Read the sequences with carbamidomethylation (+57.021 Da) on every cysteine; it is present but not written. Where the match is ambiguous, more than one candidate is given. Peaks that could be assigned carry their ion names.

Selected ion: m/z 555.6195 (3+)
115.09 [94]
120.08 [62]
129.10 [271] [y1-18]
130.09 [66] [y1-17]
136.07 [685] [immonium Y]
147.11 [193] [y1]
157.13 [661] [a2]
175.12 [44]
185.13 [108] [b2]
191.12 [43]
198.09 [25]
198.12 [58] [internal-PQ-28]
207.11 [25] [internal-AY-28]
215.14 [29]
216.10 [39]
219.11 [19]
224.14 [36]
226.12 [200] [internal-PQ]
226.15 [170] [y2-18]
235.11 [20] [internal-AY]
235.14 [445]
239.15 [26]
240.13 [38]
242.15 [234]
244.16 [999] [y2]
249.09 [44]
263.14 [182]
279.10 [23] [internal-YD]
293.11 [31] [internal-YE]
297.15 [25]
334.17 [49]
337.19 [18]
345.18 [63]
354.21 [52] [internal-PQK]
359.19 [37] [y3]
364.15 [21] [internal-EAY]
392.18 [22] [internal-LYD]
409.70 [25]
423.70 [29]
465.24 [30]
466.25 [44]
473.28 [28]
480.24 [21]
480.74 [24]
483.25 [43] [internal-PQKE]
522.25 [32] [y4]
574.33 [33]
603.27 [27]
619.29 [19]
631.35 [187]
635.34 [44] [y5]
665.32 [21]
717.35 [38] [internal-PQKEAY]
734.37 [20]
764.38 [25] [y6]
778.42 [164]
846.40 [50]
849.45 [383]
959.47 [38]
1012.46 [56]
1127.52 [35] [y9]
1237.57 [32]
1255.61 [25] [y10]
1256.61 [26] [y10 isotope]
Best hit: AIPQKEAYELYDPK, 99%
Mods: none | Formula: C77H117N17O24 | Calculated monoisotopic mass: 1663.8457 Da | Precursor error: -5.4 ppm | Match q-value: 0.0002 | Taxon: Nitrospira moscoviensis

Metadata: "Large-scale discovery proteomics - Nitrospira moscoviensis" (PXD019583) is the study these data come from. The sample is from Nitrospira moscoviensis. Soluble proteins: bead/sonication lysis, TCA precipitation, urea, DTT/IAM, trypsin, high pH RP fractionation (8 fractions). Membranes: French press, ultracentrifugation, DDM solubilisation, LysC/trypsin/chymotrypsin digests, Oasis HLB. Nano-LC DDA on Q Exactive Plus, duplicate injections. Protease for the digest: trypsin.